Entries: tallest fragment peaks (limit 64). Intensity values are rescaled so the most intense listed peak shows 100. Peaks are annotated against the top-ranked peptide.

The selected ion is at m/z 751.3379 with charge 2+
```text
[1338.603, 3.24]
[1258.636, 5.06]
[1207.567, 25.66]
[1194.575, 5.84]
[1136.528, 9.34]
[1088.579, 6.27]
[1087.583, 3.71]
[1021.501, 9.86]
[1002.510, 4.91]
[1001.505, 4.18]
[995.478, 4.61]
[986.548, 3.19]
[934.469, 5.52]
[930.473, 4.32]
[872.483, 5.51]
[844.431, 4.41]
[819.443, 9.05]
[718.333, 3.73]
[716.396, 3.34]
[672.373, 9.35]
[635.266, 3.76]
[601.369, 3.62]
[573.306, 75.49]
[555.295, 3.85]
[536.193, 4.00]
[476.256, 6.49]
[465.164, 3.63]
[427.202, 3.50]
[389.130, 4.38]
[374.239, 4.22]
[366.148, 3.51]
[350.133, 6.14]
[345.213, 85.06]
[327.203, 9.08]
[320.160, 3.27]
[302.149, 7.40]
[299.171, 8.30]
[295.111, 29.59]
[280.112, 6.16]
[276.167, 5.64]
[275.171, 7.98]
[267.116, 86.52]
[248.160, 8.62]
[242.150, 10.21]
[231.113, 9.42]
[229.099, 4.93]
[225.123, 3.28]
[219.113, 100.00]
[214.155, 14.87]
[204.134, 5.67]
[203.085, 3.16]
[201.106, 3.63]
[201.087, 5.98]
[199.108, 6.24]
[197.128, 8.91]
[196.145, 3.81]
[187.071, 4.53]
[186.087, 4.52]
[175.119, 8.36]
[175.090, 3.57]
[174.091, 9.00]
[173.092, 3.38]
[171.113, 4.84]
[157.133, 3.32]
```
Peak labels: y2 = 248.160; y3 = 345.213; y4 = 476.256; y5 = 573.306; y6 = 672.373; y7 = 819.443; y8 = 934.469; y9 = 1021.501; y10 = 1136.528; y11 = 1207.567; y12 = 1338.603; b2 = 295.111; b3 = 366.148; y3-H2O = 327.203; y5-H2O = 555.295; a2 = 267.116; internal PT-CO = 171.113; internal MA-CO = 175.090; internal AD = 187.071; internal VP = 197.128; internal PT = 199.108; internal PM-CO = 201.106; internal MA = 203.085; internal PM = 229.099; internal SDF = 350.133; internal ADSD = 389.130; internal PMPT = 427.202; internal DSDF = 465.164
Matches: {"YMADSDFVPMPTK": 0.99}
Modified residues: none | Molecular formula: C67H100N14O21S2 | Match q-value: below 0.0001 | Species: Ruegeria pomeroyi | Precursor neutral mass: 1500.661 Da
Probably co-isolated: QIAENAGVDGAVVAGK/2 at m/z 749.90, with y2 = 204.134; b2 = 242.150; y3 = 275.171; y4 = 374.239; y7 = 601.369; y8 = 716.396; y10 = 872.483

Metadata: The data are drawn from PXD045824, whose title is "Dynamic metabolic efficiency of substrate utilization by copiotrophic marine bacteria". The study's record names Alteromonas macleodii and Ruegeria pomeroyi DSS-3. Proteins were proteolysed with trypsin. The instrument used was Orbitrap Fusion.